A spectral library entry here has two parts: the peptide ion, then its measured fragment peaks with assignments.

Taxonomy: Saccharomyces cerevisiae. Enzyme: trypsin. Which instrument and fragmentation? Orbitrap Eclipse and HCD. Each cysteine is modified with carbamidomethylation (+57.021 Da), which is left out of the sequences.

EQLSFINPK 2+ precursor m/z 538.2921
169.096	15	?
174.087	8	?
181.623	8	?
181.643	20	?
201.123	5	int. LS
202.081	9	?
212.103	10	int. NP
226.154	8	y2-H2O
229.154	6	?
235.106	5	int. SF
240.097	51	b2-H2O
240.133	17	?
244.165	39	y2
258.108	19	b2
311.209	7	?
325.184	5	int. INP
336.160	5	?
339.203	10	?
341.181	13	y3-NH3
353.180	13	b3-H2O
358.207	19	y3
361.244	7	?
396.256	6	?
422.203	13	?
440.209	9	b4-H2O
471.290	28	y4
472.282	13	?
489.295	5	?
506.782	6	?
520.784	7	?
529.296	7	?
603.370	10	?
618.361	39	y5
705.391	100	y6
716.455	10	?
738.401	30	?
801.412	6	?
817.516	6	?
818.477	69	y7
831.443	6	?
837.473	21	?
874.522	30	?
890.497	8	?
908.506	44	?
971.535	7	?
979.542	37	?
1061.898	5	?
Certainty: almost certain, 99%

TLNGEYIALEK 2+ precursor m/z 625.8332
172.070	3	int. NG
181.635	2	?
185.128	1	int. IA
187.111	1	?
187.143	100	a2
199.180	3	?
215.138	22	b2
228.134	2	int. LN
258.144	4	y2-H2O
276.155	5	y2
282.180	1	?
284.086	1	?
301.114	5	int. NGE
329.182	2	b3
348.192	1	int. YIA
350.134	1	int. GEY
369.175	2	b4-NH3
389.238	8	y3
447.149	2	?
451.194	1	?
460.275	19	y4
464.177	4	int. NGEY
501.743	2	?
534.253	2	?
542.707	1	?
549.271	1	?
560.235	2	?
573.359	10	y5
577.263	2	?
590.314	1	?
613.259	1	?
616.824	2	p-H2O 2+
617.315	2	p-NH3 2+
631.271	4	?
633.300	1	?
647.335	2	?
648.301	5	?
651.307	2	?
655.790	3	?
736.422	20	y6
744.354	3	?
750.381	2	?
761.378	2	?
794.355	1	?
822.377	2	?
822.879	2	?
847.444	2	?
865.462	8	y7
879.419	2	?
890.424	2	?
922.485	27	y8
932.465	4	?
950.459	4	?
1001.487	3	?
1018.520	1	y9-H2O
1019.501	16	y9-NH3
1025.441	3	?
1036.526	82	y9
1037.275	1	?
1047.495	2	?
1063.552	2	?
1132.582	2	y10-NH3
1150.594	2	?
1160.578	3	?
Certainty: almost certain, 99%

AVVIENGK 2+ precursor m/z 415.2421
159.801	3	?
171.112	34	b2
171.148	6	?
175.118	6	?
181.639	14	?
185.164	18	int. VI-CO
204.134	7	y2
211.143	4	?
213.160	9	int. VI
243.132	5	int. IE
258.143	8	?
284.160	4	?
301.149	10	y3-NH3
318.176	32	y3
412.183	11	?
429.208	20	y4-H2O
430.194	9	y4-NH3
447.219	42	y4
471.641	5	?
529.280	6	?
560.302	69	y5
565.139	4	?
573.321	9	?
616.338	6	?
642.347	9	y6-NH3
659.371	100	y6
711.645	5	?
811.634	5	?
Certainty: almost certain, 99%

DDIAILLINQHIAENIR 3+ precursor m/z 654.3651
157.132	9	int. IA-CO
173.602	9	?
175.118	14	y1
181.631	58	?
185.055	11	?
185.127	11	int. IA
199.180	20	int. IL-CO
201.122	12	?
226.117	31	?
227.174	35	int. IL
231.060	20	b2
235.142	14	?
260.196	43	?
298.211	29	int. IAI
340.258	22	int. ILL
344.144	73	b3
411.298	19	int. IAIL
415.182	79	b4
426.738	13	y7 2+
462.753	17	?
471.267	68	?
496.260	13	?
529.266	17	?
531.284	15	y4
547.786	16	y9 2+
548.288	17	y9 2+ iso1
567.317	12	?
602.324	55	y5
604.330	55	y10 2+
609.816	12	?
644.285	23	?
660.872	49	y11 2+
668.623	13	?
682.337	32	?
709.406	15	?
715.411	37	y6
716.417	52	?
717.413	98	y12 2+
757.370	34	?
773.953	23	y13 2+
774.459	39	y13 2+ iso1
809.471	34	y14 2+
809.987	17	?
844.483	27	?
852.464	53	y7
906.425	49	?
907.419	55	?
941.527	100	?
980.517	19	y8
1019.494	22	?
1020.513	15	?
1094.570	56	y9
1207.654	21	y10
Certainty: almost certain, 99%

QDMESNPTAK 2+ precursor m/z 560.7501
170.924	7	?
181.165	7	?
181.625	14	?
181.641	19	?
198.087	10	?
215.138	11	?
216.096	11	a2
218.149	23	y2
226.081	9	b2-H2O
227.065	8	b2-NH3
234.916	7	?
244.092	13	b2
261.090	12	int. ME
282.109	8	?
339.168	10	?
351.565	9	?
358.104	13	b3-NH3
416.249	58	y4
530.292	12	y5
542.745	13	?
551.746	100	p-H2O 2+
617.324	61	y6
687.237	15	b6-H2O
728.348	18	?
746.365	58	y7
877.410	51	y8
992.437	17	y9
Certainty: almost certain, 99%

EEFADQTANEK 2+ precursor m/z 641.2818
181.637	25	?
187.070	6	int. AD
191.117	13	int. FA-CO
195.077	7	?
213.086	14	?
219.113	12	int. FA
231.096	34	a2
240.993	7	?
241.082	19	b2-H2O
244.091	8	int. DQ
259.092	45	b2
276.156	12	y2
334.138	15	int. FAD
360.154	11	?
373.168	8	y3-NH3
388.149	43	b3-H2O
390.196	14	y3
406.156	10	b3
459.187	9	b4-H2O
461.234	30	y4
471.291	11	?
545.256	9	y5-NH3
562.281	44	y5
632.266	10	?
672.332	8	y6-H2O
673.317	18	y6-NH3
690.340	27	y6
787.356	8	y7-H2O
788.349	9	y7-NH3
805.368	100	y7
858.395	9	y8-H2O
876.406	84	y8
1023.468	61	y9
Certainty: almost certain, 99%